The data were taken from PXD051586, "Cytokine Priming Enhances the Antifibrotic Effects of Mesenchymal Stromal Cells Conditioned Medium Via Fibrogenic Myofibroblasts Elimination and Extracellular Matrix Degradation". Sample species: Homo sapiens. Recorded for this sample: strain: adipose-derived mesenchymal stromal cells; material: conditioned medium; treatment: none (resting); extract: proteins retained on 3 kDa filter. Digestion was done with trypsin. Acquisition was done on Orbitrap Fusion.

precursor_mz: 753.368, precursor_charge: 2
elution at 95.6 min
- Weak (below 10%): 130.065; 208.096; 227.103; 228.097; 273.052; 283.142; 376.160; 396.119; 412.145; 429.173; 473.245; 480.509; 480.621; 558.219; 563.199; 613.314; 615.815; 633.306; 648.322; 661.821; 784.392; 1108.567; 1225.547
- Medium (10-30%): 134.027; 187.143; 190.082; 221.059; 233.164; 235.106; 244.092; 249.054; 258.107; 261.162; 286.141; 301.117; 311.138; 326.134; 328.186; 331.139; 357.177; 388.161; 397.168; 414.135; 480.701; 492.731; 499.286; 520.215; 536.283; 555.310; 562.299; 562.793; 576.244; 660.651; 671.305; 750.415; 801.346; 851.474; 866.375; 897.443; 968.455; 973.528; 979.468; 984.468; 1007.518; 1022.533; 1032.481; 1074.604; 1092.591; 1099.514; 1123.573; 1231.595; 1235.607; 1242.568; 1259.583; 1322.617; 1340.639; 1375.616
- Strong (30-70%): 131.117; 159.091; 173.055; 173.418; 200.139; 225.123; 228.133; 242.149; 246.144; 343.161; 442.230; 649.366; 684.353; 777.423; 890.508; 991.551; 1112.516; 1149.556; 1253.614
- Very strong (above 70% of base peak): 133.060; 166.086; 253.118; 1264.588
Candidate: LQDGLLHITTC[+58.0055]SF [very high]
Mods: carboxymethylation on C11
Theoretical neutral mass: 1504.7232 Da
Share of listed intensity explained: 37%
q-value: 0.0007
Source protein: Metalloproteinase inhibitor 1 (TIMP1, P01033)
Protein positions: 112-124
Species: Homo sapiens
Peptide ends: one end was not made by the enzyme
Residues whose order the peaks leave open: L1-Q2, G4-L5
Peak identities: 253.118 y2; 1264.588 y11; 166.086 y1; 242.149 b2; 890.508 b8; 991.551 b9; 1149.556 y10; 225.123 b2-NH3; 777.423 b7; 1253.614 b11; 866.375 y7; 357.177 b3; 979.468 y8; 1235.607 b11-H2O; 1092.591 b10; 1375.616 y12-NH3; 1074.604 b10-H2O; 235.106 y2-H2O; 414.135 y3; 1322.617 b12-H2O; 397.168 b4-NH3; 286.141 int. DGL; 1340.639 b12; 973.528 b9-H2O; 661.821 b12-H2O++; 396.119 y3-H2O